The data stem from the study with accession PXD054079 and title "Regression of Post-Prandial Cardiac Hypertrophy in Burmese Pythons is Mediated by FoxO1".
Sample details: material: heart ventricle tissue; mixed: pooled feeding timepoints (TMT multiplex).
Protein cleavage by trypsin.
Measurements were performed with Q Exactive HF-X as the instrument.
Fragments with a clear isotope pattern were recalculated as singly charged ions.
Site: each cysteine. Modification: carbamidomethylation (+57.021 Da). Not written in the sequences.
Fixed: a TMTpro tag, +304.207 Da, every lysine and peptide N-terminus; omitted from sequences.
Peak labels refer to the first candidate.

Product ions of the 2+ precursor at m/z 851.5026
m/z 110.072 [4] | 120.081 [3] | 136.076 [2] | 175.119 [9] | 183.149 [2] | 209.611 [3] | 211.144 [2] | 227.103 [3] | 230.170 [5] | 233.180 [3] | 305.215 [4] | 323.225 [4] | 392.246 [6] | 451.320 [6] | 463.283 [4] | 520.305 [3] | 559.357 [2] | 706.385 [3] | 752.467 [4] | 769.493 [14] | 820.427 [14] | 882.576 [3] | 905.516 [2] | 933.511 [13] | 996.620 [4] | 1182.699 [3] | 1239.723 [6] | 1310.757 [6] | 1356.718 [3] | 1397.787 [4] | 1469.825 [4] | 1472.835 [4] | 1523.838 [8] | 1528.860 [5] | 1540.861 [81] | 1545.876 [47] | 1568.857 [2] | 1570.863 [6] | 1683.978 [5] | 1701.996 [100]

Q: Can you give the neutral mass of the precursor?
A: Take the m/z, subtract 1.00728, multiply what remains by 2, and you get 1700.991 Da.

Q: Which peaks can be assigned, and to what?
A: precursor at 1702.00, y7 at 769.49, b5 at 820.43, b6 at 933.51, y1 at 175.12, y12 at 1310.76, y11 at 1239.72, b1 at 392.25, tag ion at 305.22, y9 at 996.62, b11-NH3 at 1397.79, y7-NH3 at 752.47, b2 at 463.28, y8 at 882.58, b4 at 706.39, b3 at 520.31, y10 at 1182.70, y5 at 559.36, a6 at 905.52

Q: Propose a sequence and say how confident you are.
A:
- SAGWNIPIGTLLR, high, 99%